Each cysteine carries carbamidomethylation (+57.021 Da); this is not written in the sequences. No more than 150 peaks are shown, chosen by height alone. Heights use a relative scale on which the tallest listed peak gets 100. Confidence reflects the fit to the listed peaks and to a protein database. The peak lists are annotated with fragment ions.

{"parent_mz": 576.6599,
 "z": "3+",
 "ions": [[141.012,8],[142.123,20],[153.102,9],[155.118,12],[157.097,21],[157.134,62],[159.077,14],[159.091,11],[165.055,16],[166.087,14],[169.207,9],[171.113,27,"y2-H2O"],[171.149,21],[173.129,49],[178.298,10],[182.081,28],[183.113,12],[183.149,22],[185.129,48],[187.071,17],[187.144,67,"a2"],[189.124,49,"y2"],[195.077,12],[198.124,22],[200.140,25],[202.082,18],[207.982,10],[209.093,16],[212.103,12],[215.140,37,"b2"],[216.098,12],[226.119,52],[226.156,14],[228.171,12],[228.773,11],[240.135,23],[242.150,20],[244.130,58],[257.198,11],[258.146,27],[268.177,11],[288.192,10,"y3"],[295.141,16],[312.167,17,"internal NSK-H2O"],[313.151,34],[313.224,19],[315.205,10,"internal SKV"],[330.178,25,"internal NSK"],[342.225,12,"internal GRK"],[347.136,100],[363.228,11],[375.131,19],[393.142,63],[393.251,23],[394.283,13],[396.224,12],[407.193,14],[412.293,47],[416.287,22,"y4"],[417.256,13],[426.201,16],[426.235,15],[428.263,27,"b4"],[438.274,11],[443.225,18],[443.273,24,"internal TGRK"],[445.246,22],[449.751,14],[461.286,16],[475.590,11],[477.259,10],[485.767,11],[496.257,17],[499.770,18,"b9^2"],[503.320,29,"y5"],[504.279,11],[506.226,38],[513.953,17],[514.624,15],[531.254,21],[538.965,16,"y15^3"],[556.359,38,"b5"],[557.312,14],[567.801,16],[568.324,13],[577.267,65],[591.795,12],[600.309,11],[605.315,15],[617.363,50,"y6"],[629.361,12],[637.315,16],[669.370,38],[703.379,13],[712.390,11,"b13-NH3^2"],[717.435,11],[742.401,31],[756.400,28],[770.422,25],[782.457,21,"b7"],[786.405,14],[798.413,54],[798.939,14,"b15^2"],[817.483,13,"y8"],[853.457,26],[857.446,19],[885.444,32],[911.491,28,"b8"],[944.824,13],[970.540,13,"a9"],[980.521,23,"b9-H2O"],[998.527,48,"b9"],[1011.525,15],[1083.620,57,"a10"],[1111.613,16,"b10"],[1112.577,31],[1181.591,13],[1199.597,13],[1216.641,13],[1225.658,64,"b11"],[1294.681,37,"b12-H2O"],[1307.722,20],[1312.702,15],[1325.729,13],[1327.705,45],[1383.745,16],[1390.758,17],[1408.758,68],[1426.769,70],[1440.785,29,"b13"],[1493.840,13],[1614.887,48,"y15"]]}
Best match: ITGRKPEESLNSKVGL
How sure: 99%
Modifications: none; Chemical formula: C74H130N22O25; Mass error: +0.1 ppm; Protein: Dehydrogenase/reductase SDR family member 1 (dhs-9, Q9N538); Position in protein: 34-49; Species: Caenorhabditis elegans; Neutral mass: 1726.958 Da; Residues the ladder does not order: G3-R4, P6-E7

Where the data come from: The sample was taken from Caenorhabditis elegans. Recorded for this sample: strain: syp-4::ha(ie29); gfp::cosa-1(meIs8); genotype: HA-tagged SYP-4, GFP-tagged COSA-1; material: meiotic nuclei from germline; time: young adult (48 hours after L1); medium: peptone-enriched nematode growth medium with E. coli OP50; treatment: bait: anti-HA antibody (SYP-4::HA); extract: anti-HA immunoprecipitation, in-gel digestion. Enzyme used for proteolysis: chymotrypsin.